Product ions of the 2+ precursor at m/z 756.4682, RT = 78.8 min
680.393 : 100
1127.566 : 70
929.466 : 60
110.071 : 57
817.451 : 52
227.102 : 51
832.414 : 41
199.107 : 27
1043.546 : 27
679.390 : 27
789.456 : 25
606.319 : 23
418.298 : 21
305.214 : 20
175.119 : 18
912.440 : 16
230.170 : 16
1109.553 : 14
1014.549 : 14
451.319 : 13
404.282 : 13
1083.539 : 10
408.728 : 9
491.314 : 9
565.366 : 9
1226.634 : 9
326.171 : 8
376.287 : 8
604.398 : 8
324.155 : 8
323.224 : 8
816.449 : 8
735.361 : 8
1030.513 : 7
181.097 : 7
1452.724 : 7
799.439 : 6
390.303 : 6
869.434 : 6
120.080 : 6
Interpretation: [TMTpro]-VSLLSEQK[TMTpro] - probable, 90%
Molecular formula: C55[13C]14H120N12[15N]4O20
Error: +0.2 ppm
Backbone bonds with an ion: 4 of 7
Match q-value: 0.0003
Protein: 5-cytosine rRNA methyltransferase NSUN4 (Nsun4, Q9CZ57)
Residues: 65-72
Observed mass: 1510.922 Da
Residues whose order the peaks leave open: L4-Q7
Peak assignments: 451.319 -> y1, 404.282 -> b1, 491.314 -> b2, 604.398 -> b3, 376.287 -> a1, 305.214 -> whole tag
Apparently also in the isolation window: [TMTpro]-LFDHPEVPTPPESASVSR (3+, m/z 757.06): 175.119 -> y1, 565.366 -> b2, 606.319 -> y6, 680.393 -> b3, 735.361 -> y7, 817.451 -> b4, 832.414 -> y8, 929.466 -> y9, 1030.513 -> y10, 1043.546 -> b6, 1127.566 -> y11, 1226.634 -> y12, 1452.724 -> y14

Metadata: Species sampled: Mus musculus. The sample: material: chondrocytes; extract: total protein (unenriched); fraction: 01. Digested with trypsin. Instrument = Orbitrap Fusion Lumos.